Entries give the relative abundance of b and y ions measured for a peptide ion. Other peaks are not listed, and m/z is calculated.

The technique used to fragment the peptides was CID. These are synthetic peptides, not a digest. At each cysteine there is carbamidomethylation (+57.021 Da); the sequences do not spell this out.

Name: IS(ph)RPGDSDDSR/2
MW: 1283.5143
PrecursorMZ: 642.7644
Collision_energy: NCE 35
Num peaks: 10
262.151 100 y2
377.178 13 y3
437.191 9 b3
502.723 19 y9++
579.237 39 y5
586.222 3 y10++
706.292 11 b6
848.338 36 y8
908.351 6 b8
1023.378 29 b9

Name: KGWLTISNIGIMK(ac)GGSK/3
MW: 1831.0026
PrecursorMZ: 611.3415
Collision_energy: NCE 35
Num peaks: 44
186.124 1 b2
234.145 8 y2
243.147 2 b4++
259.650 2 y5++
291.166 2 y3
293.671 1 b5++
325.171 14 y6++
348.188 28 y4
350.213 2 b6++
372.203 4 b3
381.713 15 y7++
393.729 2 b7++
410.223 27 y8++
450.751 7 b8++
466.765 8 y9++
485.287 13 b4
507.293 41 b9++
518.293 33 y5
523.787 7 y10++
535.803 19 b10++
567.303 12 y11++
586.335 10 b5
592.345 100 b11++
623.845 3 y12++
649.334 65 y6
657.866 18 b12++
674.369 6 y13++
699.419 10 b6
730.911 6 y14++
742.918 47 b13++
762.418 19 y7
771.429 9 b14++
786.451 11 b7
799.940 8 b15++
819.439 45 y8
823.950 5 y15++
843.456 26 b16++
852.461 7 y16++
900.494 23 b8
932.523 1 y9
1013.578 13 b9
1070.599 15 b10
1133.598 1 y11
1183.683 4 b11

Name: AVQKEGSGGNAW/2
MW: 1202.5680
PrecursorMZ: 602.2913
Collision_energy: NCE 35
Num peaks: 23
205.097 22 y1
276.134 14 y2
299.171 15 b3
390.177 2 y3
427.266 8 b4
447.199 4 y4
464.728 8 b10++
500.246 56 b11++
504.220 10 y5
517.239 100 y10++
556.309 15 b5
566.773 5 y11++
591.252 11 y6
613.330 11 b6
648.274 13 y7
700.362 18 b7
757.384 9 b8
777.316 17 y8
814.405 6 b9
905.411 31 y9
928.448 21 b10
999.485 56 b11
1033.470 17 y10

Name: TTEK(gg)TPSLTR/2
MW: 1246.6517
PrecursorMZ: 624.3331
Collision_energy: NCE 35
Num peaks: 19
203.103 1 b2
276.167 6 y2
332.145 1 b3
337.695 2 y6++
389.251 6 y3
458.764 9 y7++
476.283 7 y4
486.753 3 b8++
523.285 33 y8++
537.277 2 b9++
573.336 100 y5
574.283 53 b4
674.383 62 y6
675.331 49 b5
859.416 3 b7
916.521 21 y7
972.500 6 b8
1045.564 9 y8
1073.547 4 b9

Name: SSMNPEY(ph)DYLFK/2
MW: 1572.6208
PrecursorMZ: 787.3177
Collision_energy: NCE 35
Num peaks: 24
294.181 4 y2
306.112 1 b3
407.265 3 y3
420.155 14 b4
464.696 2 y6++
517.208 2 b5
529.218 1 y7++
570.329 6 y4
577.744 33 y8++
634.765 25 y9++
646.250 5 b6
685.356 9 y5
700.286 20 y10++
743.802 12 y11++
889.280 6 b7
928.385 10 y6
1004.307 3 b8
1057.428 4 y7
1154.481 100 y8
1167.370 3 b9
1268.523 14 y9
1280.454 4 b10
1399.564 5 y10
1427.522 5 b11

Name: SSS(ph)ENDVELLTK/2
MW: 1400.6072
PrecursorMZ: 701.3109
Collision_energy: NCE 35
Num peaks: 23
248.160 25 y2
342.070 10 b3
351.723 2 y6++
361.245 37 y3
409.237 2 y7++
466.258 3 y8++
471.112 40 b4
474.329 53 y4
530.780 4 y9++
585.155 19 b5
603.371 100 y5
614.279 11 y10++
657.795 12 y11++
702.440 1 y6
799.251 21 b7
817.467 23 y7
928.293 8 b8
931.509 31 y8
1041.377 7 b9
1060.552 14 y9
1154.461 13 b10
1227.550 8 y10
1255.509 7 b11

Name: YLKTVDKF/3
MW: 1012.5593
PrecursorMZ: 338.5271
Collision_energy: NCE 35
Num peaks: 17
166.086 10 y1
205.108 1 y3++
253.652 3 b4++
254.642 5 y4++
277.155 16 b2
294.181 10 y2
303.186 5 b5++
305.166 4 y5++
360.700 14 b6++
369.213 100 y6++
405.250 4 b3
409.208 45 y3
424.747 5 b7++
425.755 97 y7++
506.297 3 b4
508.277 8 y4
609.324 9 y5

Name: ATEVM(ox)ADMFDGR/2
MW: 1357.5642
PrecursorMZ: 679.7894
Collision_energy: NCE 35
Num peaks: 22
232.140 14 y2
302.135 10 b3
347.167 21 y3
401.203 15 b4
479.691 6 y8++
494.236 41 y4
529.226 18 y9++
548.238 19 b5
593.747 18 y10++
619.276 17 b6
625.276 36 y5
644.271 12 y11++
734.303 13 b7
740.303 52 y6
811.340 78 y7
865.343 20 b8
958.376 100 y8
1012.411 13 b9
1057.444 39 y9
1127.438 14 b10
1184.460 1 b11
1186.487 10 y10

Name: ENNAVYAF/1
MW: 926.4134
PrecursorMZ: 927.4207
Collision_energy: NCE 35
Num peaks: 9
358.136 2 b3
400.187 2 y3
429.173 14 b4
499.255 5 y4
528.241 74 b5
570.292 2 y5
684.335 5 y6
691.305 62 b6
762.342 100 b7

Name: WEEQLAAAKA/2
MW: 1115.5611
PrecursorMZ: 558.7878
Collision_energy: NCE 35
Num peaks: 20
216.134 7 y5++
218.150 17 y2
272.676 2 y6++
289.187 18 y3
316.129 33 b2
360.224 26 y4
401.227 2 y8++
431.261 31 y5
445.172 16 b3
465.748 8 y9++
514.264 22 b9++
544.345 16 y6
573.230 48 b4
672.404 23 y7
686.314 19 b5
757.352 30 b6
801.446 100 y8
828.389 17 b7
899.426 54 b8
930.489 16 y9

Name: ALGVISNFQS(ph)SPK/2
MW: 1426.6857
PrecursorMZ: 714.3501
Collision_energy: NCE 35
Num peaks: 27
242.150 12 b3
244.166 13 y2
331.198 8 y3
341.218 86 b4
387.165 7 y6++
444.187 12 y7++
454.302 24 b5
487.703 6 y8++
498.196 15 y4
541.334 15 b6
544.245 14 y9++
593.779 6 y10++
622.290 31 y11++
626.255 13 y5
655.377 7 b7
678.832 24 y12++
773.323 25 y6
802.446 5 b8
887.366 32 y7
930.504 9 b9
974.398 100 y8
1087.482 92 y9
1097.503 4 b10
1184.535 4 b11
1186.550 3 y10
1243.572 12 y11
1281.588 7 b12

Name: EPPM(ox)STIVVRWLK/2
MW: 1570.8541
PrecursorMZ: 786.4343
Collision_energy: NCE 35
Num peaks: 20
446.276 2 y3
558.223 7 b5
563.800 1 b10++
602.377 11 y4
624.860 3 y10++
656.840 3 b11++
673.387 16 y11++
701.446 10 y5
713.382 7 b12++
721.913 100 y12++
772.355 5 b7
800.514 4 y6
871.423 3 b8
913.598 3 y7
970.491 3 b9
1014.646 2 y8
1101.678 2 y9
1312.672 1 b11
1345.766 1 y11
1425.756 3 b12